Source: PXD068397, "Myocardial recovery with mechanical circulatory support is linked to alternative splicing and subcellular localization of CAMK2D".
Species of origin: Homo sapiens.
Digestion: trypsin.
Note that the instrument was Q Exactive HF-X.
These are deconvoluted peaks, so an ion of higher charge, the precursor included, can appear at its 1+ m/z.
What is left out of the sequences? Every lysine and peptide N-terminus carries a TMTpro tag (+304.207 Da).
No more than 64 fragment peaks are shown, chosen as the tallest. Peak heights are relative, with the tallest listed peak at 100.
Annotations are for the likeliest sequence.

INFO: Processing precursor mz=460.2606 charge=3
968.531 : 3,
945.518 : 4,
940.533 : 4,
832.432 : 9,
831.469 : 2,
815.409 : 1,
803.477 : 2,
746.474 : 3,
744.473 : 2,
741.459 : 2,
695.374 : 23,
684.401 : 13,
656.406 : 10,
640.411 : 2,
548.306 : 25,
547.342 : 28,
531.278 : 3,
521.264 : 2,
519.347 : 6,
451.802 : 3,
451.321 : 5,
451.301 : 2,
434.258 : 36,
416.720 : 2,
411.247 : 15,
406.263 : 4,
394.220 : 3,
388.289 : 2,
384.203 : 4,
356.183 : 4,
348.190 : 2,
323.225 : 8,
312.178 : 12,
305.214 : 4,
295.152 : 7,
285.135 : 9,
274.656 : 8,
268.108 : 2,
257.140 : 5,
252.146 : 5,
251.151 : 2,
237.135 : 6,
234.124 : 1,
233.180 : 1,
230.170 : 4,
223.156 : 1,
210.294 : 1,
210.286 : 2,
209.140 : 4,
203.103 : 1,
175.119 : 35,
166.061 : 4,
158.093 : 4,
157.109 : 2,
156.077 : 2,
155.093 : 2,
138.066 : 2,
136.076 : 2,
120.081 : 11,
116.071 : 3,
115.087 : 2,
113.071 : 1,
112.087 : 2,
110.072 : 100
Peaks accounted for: 110.072: immonium H; 434.258: b1; 175.119: y1; 547.342: b2; 548.306: y4; 695.374: y5; 411.247: y3; 684.401: b3; 312.178: y2; 120.081: immonium F; 656.406: a3; 285.135: int HF; 832.432: y6; 274.656: y4^2; 295.152: y2-NH3; 237.135: int HV; 519.347: a2; 257.140: int HF-CO; 209.140: int HV-CO; 406.263: a1; 384.203: int FHV; 940.533: a5; 305.214: tag ion; 158.093: y1-NH3; 945.518: y7; 968.531: b5; 394.220: y3-NH3; 531.278: y4-NH3; 831.469: b4; 112.087: immonium R-NH3; 251.151: int IH; 416.720: y6^2; 803.477: a4; 348.190: y5^2; 157.109: y1-H2O; 521.264: int HFHV; 223.156: int IH-CO; 815.409: y6-NH3
Call: EIHFHVHR
Confidence: 99%
Competing matches: none
Modifications: only the fixed ones
Molecular formula: C57[13C]7H96N18[15N]2O14
Theoretical neutral mass: 1377.7590 Da
Mass error: +0.7 ppm
Explained intensity: 86%
From protein: Lysocardiolipin acyltransferase 1 (LCLAT1, Q6UWP7)
Taxon: Homo sapiens